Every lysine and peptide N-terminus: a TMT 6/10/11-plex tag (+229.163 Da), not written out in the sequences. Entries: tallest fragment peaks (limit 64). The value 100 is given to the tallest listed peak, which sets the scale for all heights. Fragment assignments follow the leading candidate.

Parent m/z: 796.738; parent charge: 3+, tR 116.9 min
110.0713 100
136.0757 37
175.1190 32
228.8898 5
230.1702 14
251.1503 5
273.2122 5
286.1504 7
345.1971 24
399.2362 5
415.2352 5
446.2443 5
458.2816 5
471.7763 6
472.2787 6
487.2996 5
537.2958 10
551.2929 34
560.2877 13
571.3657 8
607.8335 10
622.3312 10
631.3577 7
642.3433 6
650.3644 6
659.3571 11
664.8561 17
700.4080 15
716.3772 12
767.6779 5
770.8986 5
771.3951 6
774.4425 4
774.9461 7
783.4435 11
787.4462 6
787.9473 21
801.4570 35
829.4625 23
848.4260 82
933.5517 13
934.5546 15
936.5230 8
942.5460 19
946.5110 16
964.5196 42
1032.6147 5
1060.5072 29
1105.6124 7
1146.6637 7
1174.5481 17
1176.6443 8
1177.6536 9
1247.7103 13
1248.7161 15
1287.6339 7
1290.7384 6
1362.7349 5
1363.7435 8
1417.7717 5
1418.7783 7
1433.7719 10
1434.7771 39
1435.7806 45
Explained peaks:
imm H 110.0713
imm Y 136.0757
y(1)+ 175.1190
whole tag 230.1702
HL internal 251.1503
b(1)+ 345.1971
b(2)+ 458.2816
b(7)++ 551.2929
b(3)+ 571.3657
b(8)++ 607.8335
y(5)+ 622.3312
b(9)++ 664.8561
b(4)+ 700.4080
b(11)++ 770.8986
b(11)++ iso1 771.3951
b(5)-H2O+ 783.4435
b(5)+ 801.4570
y(7)+ 848.4260
a(6)+ 936.5230
b(6)-H2O+ 946.5110
b(6)+ 964.5196
y(9)+ 1060.5072
y(10)+ 1174.5481
y(11)+ 1287.6339
Sequence: DLIETYHLNPDPEGYNLR
Reliability: 0.99
Theoretical neutral mass: 2387.1960 Da
Share of listed intensity explained: 58%
Backbone bonds with an ion: 12 of 17
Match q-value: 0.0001
Observed mass: 2387.192 Da

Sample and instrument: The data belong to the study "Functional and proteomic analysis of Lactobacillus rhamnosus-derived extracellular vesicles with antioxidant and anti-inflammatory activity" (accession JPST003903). Species: Lacticaseibacillus rhamnosus. Vesicles lysed in 8 M urea, reduced with DTT, alkylated with iodoacetamide, trypsin digested, C18 desalted, TMT 6-plex labelled and pooled; nano-LC on PepMap C18 50 cm, 180 min gradient, Orbitrap Exploris 480. Experimental condition: strain: BS-Pro-8 (KCTC 15876BP); material: bacterial vesicles (extracellular vesicles and cell-derived vesicles, pooled); method: TMT 6-plex, nano-LC C18, Orbitrap Exploris 480; tmt channels: extracellular vesicles and cell-derived vesicles. The digest was prepared with trypsin. Fragmentation mode: HCD.